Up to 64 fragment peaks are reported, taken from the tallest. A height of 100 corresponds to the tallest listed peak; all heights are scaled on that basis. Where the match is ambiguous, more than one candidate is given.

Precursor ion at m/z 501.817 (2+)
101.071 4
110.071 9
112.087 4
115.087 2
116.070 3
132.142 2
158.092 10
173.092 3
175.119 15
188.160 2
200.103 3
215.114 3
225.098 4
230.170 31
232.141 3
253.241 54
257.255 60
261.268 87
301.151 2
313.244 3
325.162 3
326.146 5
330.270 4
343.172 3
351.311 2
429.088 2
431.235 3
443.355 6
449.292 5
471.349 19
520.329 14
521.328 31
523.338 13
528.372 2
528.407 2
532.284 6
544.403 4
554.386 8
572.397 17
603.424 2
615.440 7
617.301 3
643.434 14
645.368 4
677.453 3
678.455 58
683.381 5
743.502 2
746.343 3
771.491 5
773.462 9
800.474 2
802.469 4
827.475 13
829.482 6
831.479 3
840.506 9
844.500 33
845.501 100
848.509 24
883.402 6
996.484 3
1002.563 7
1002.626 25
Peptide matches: {"K(+229.16)LTAQGR": "high, 85%"}
Molecular formula: C40[13C]4H80N13[15N]O12
Calculated mass: 1001.6185 Da
Matched intensity: 24%
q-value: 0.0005
Protein match: Small ribosomal subunit protein eS19 (MGAL_10B044516, A0A8B6HL62)
Species: Mytilus galloprovincialis
Residues the ladder does not order: none
Annotated peaks: 101.071 = immonium Q, 112.087 = immonium R-NH3, 158.092 = y1-NH3, 175.119 = y1, 215.114 = y2-NH3, 230.170 = tag ion, 232.141 = y2, 330.270 = a1, 343.172 = y3-NH3, 431.235 = y4, 443.355 = a2, 471.349 = b2, 532.284 = y5, 544.403 = a3, 554.386 = b3-H2O, 572.397 = b3, 615.440 = a4, 643.434 = b4, 645.368 = y6, 743.502 = a5, 771.491 = b5, 1002.626 = prec

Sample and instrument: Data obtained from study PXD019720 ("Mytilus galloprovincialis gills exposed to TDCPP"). Species of origin: Mytilus galloprovincialis. Experimental condition: run type: fraction series; material: gills; mixed conditions: control, solvent control (acetone) and TDCPP 10 µg/L at 7 and 28 days; extract: high pH reversed-phase peptide fraction; fraction: fraction 3. Protein cleavage by trypsin. Source instrument: LTQ Orbitrap Elite.